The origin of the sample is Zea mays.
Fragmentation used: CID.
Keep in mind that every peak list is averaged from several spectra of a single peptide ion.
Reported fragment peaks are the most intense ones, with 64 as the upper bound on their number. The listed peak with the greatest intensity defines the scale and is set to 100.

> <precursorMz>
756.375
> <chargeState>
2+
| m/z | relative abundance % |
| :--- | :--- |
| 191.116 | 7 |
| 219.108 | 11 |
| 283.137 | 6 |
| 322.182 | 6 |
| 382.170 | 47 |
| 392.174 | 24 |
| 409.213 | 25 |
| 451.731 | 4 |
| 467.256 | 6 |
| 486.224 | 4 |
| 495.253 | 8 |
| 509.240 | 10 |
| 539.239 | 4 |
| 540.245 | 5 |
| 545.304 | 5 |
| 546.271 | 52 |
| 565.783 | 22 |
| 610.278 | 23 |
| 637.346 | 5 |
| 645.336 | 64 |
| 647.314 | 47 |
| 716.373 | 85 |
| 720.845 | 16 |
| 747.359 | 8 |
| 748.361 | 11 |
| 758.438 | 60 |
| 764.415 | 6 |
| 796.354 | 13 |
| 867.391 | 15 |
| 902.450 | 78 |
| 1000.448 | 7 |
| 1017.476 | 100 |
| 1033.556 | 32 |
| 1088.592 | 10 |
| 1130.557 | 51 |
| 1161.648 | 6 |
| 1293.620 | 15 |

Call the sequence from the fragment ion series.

Precursor m/z 756.375, charge 2+, neutral mass 1510.735 Da.

y ladder, starting at 19.018 for water plus a proton, read from the C-terminus:
y2 322.182: +303.164 = a gap that may be F + R (this step gives no order)
y3 409.213: +87.031 = S
y4 546.271: +137.058 = H
y5 645.336: +99.065 = V
y6 716.373: +71.037 = A
y7 902.450: +186.077 = W
y8 1017.476: +115.026 = D
y9 1130.557: +113.081 = L/I
y10 1293.620: +163.063 = Y
Subtract the last y ion from the whole peptide (MH+): 218.12 = a gap that may be A + F (this step gives no order)

b series read N-terminus first; origin at a proton (1.007):
b2 219.108: +218.101 = a gap that may be A + F (this step gives no order)
b3 382.170: +163.062 = Y
b4 495.253: +113.083 = L/I
b5 610.278: +115.025 = D
b6 796.354: +186.076 = W
b7 867.391: +71.037 = A

Together the steps give [218.101 Da]YLDWAVHS[303.164 Da], with each open stretch written as its mass. Mass does not tell L from I, so L stands for either.

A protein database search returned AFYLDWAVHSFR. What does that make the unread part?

AF weighs 218.106, for the gap of 218.101.
FR weighs 303.170, for the gap of 303.164.
Calculated mass 1510.736 Da; observed 1510.735 Da.

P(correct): 99%
Peak identities: a2 191.12, b2 219.11, y2 322.18, b3 382.17, int. YLD 392.17, y3 409.21, y7²⁺ 451.73, a4 467.26, int. LDWA 486.22, b4 495.25, y8²⁺ 509.24, int. FYLD 539.24, y4 546.27, y9²⁺ 565.78, b5 610.28, y5 645.34, y10²⁺ 647.31, y6 716.37, y11²⁺ 720.85, precursor-H2O²⁺ 747.36, b6 796.35, b7 867.39, y7 902.45, y8-NH3 1000.45, y8 1017.48, y9 1130.56, y10 1293.62